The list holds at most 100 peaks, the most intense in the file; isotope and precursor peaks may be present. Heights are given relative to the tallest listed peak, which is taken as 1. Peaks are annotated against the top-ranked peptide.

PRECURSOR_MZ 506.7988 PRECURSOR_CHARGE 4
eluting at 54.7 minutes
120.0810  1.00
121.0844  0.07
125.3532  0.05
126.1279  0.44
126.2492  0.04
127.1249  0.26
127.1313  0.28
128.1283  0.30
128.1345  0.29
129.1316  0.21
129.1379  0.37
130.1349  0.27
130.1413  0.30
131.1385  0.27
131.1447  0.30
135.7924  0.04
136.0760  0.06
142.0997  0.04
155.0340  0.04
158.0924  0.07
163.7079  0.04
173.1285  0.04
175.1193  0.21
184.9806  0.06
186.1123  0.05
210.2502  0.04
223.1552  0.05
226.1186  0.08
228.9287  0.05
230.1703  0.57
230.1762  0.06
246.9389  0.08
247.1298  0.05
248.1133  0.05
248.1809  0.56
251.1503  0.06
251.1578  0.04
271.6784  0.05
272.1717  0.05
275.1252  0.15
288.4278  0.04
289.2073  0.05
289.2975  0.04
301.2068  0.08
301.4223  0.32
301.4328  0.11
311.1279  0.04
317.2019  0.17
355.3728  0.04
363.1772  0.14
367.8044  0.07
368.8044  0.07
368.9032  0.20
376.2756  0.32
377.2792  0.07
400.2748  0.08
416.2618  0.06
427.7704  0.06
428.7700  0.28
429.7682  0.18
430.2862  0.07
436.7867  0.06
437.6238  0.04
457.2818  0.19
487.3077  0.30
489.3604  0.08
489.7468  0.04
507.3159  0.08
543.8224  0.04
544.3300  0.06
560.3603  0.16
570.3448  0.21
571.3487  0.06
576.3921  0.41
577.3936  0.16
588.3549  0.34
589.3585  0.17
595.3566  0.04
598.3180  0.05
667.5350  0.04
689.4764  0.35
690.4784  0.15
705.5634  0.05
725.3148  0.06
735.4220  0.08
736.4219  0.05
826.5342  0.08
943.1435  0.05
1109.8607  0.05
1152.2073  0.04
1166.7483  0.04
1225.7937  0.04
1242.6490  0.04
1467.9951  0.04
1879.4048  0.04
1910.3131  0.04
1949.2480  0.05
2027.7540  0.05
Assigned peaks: 376.2756 y1+ +K[TMT6plex], 489.3604 y2+ +L, 576.3921 y3+ +S, 689.4764 y4+ +I, 826.5342 y5+ +H, 317.2019 b1+ +[TMT6plex]-S, 430.2862 b2+ +L, 487.3077 b3+ +G, 588.3549 b4+ +T, 735.4220 b5+ +F, 570.3448 b4-H2O+, 289.2073 a1+, 560.3603 a4+, 363.1772 internal-PQH, 120.0810 imm F, 230.1703 tag ion, 126.1279 reporter, 127.1249 reporter, 127.1313 reporter, 128.1283 reporter, 128.1345 reporter, 129.1316 reporter, 129.1379 reporter, 130.1349 reporter, 130.1413 reporter, 131.1385 reporter, 131.1447 reporter, 121.0844 imm F 13C, 377.2792 y1+ 13C, 571.3487 b4-H2O+ 13C, 577.3936 y3+ 13C, 589.3585 b4+ 13C, 690.4784 y4+ 13C, 736.4219 b5+ 13C
Top candidate: [TMT6plex]-SLGTFTPQHHISLK[TMT6plex]
Match confidence: 99%
Modifications: a TMT 6/10/11-plex tag on the N-terminus and a TMT 6/10/11-plex tag on K14
Formula: C87[13C]8H152N22[15N]2O24
Error: +2.0 ppm
Bond coverage: 10 of 13
Protein match: Voltage-gated potassium channel subunit beta-1 (Kcnab1, P63143)
Species: Mus musculus

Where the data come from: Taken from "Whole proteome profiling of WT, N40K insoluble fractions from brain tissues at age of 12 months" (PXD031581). The sample analysed here came from Mus musculus. Sample details: run type: fraction series; material: hippocampus; time: 12 months of age; extract: RIPA-insoluble fraction (8 M urea, 2% SDS); tmt mix: wild type and N40K transgenic; fraction: 28. The digest was prepared with trypsin. Recorded with HCD fragmentation (instrument: Q Exactive HF).